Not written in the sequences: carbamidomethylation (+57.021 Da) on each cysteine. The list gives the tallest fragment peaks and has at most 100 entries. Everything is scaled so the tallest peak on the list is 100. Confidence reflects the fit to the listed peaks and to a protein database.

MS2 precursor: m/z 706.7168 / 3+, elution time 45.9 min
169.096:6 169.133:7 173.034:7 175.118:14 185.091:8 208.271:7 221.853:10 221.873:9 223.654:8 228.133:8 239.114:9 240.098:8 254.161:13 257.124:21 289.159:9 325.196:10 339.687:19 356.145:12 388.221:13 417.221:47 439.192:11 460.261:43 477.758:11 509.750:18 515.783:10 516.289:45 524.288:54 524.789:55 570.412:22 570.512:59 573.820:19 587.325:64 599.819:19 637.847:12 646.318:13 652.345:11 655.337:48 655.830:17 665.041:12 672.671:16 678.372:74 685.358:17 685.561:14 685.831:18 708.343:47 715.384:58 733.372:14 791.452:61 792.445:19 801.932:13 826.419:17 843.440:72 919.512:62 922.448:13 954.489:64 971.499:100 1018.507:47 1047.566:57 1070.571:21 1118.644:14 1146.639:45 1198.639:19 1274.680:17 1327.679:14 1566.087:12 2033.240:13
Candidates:
1. RPAPQQIQQVQQQAVQNR via the M+1 peak (0.90)
Mods: none; Backbone bonds with an ion: 14 of 17; From protein: SWI/SNF-related matrix-associated actin-dependent regulator of chromatin subfamily D member 1 (SMARCD1, Q96GM5); Position in protein: 102-119; Organism: Homo sapiens; Measured neutral mass: 2117.129 Da (M+1 peak)
Marked peaks: int PA at 169.096, y1+ at 175.118, int QV at 228.133, b2+ at 254.161, int QQ at 257.124, y2+ at 289.159, b3+ at 325.196, b6++ at 339.687, y3+ at 417.221, b8++ at 460.261, y4+ at 516.289, b9++ at 524.288, b9++ iso1 at 524.789, b10++ at 573.820, y5+ at 587.325, y10++ at 599.819, b11++ at 637.847, y11-NH3++ at 655.337, b6+ at 678.372, y6+ at 715.384, b7+ at 791.452, y7-NH3+ at 826.419, y7+ at 843.440, b8+ at 919.512, y8+ at 971.499, b9+ at 1047.566, y9+ at 1070.571, a10+ at 1118.644, b10+ at 1146.639, y10+ at 1198.639, b11+ at 1274.680

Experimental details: The biological source of the sample is Homo sapiens. Experimental condition: strain: NB4; material: cells; medium: RPMI-1640; method: label-free nanoLC-MS/MS, Q Exactive, Top10 HCD. The sample was digested using trypsin. Fragmentation was carried out by HCD.